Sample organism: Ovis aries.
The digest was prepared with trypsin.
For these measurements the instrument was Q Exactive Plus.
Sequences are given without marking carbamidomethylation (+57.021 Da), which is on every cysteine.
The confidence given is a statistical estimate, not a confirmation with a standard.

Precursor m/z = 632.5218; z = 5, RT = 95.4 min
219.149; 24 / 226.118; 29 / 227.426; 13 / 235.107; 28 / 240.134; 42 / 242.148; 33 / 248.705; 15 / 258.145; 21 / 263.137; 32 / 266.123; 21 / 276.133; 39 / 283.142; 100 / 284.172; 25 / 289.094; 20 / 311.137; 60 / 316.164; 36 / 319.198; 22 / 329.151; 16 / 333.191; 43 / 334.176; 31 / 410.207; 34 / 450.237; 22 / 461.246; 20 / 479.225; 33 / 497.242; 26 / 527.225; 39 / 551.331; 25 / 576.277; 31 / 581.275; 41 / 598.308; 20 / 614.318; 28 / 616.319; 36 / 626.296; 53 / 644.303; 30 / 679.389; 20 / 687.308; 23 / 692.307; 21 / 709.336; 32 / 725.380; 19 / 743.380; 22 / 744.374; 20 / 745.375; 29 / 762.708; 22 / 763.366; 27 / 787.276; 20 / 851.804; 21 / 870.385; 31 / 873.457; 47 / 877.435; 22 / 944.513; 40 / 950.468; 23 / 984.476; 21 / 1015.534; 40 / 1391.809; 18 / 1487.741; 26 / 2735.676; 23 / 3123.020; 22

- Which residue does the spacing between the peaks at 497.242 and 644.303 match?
  They sit 147.061 apart, and that matches phenylalanine (F) (residue mass 147.068).

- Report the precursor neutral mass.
  With 1.00728 as the proton mass, (m/z − 1.00728) × 5 = 3157.573 Da.

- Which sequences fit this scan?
  1. YFVSFVIQFQFHQALCQAAGHQGPLHK	0.99

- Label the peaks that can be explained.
  m/z 266.123: int. AGH
m/z 283.142: a2
m/z 284.172: y2
m/z 311.137: b2
m/z 316.164: int. FVS-H2O
m/z 334.176: int. FVS
m/z 410.207: b3
m/z 479.225: b4-H2O
m/z 497.242: b4
m/z 551.331: y5
m/z 626.296: b5-H2O
m/z 644.303: b5
m/z 679.389: y6
m/z 743.380: b6
m/z 744.374: y14 2+
m/z 873.457: y8
m/z 944.513: y9
m/z 950.468: y17 2+
m/z 1015.534: y10
m/z 1487.741: y14